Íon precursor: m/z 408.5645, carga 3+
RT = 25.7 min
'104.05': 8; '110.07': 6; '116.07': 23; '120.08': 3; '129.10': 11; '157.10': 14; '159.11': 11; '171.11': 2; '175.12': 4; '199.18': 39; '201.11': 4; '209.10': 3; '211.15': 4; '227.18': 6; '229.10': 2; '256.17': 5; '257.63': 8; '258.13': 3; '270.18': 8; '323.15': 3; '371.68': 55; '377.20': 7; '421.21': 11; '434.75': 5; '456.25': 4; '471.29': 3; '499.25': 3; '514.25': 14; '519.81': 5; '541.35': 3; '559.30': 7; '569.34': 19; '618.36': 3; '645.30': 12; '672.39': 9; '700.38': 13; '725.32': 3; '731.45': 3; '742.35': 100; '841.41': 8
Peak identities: 175.12 -> y1, 377.20 -> y3, 514.25 -> y4, 257.63 -> y4++, 645.30 -> y5, 323.15 -> y5++, 742.35 -> y6, 371.68 -> y6++, 841.41 -> y7, 421.21 -> y7++, 499.25 -> y9++, 227.18 -> b2, 725.32 -> y6-NH3, 199.18 -> a2, 129.10 -> int. GV-CO, 157.10 -> int. GV, 171.11 -> int. LG, 201.11 -> int. PM-CO, 209.10 -> int. HA, 229.10 -> int. PM, 256.17 -> int. GVV, 270.18 -> int. LGV, 104.05 -> M immonium, 110.07 -> H immonium
Best match: LLGVVPMHAMR (confident)
Modifications: none
Chemical formula: C54H94N16O12S2
Calculated mass: 1222.6679 Da
Share of listed intensity explained: 74%
Cleavages seen: 7 of 10
From protein: Cytochrome B561 (Amuc_2130, B2UPR1)
Species: Akkermansia muciniphila
Observed mass: 1222.672 Da
Stretches of unproven order: G3-V4, A9-M10

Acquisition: Taxon: Akkermansia muciniphila ATCC BAA-835. Sample conditions: strain: MucT (ATCC BAA-835); material: cells; medium: basal medium; treatment: vehicle control; time: 21 h. The sample was digested using trypsin. Spectra were recorded on Orbitrap Exploris 480 using HCD fragmentation.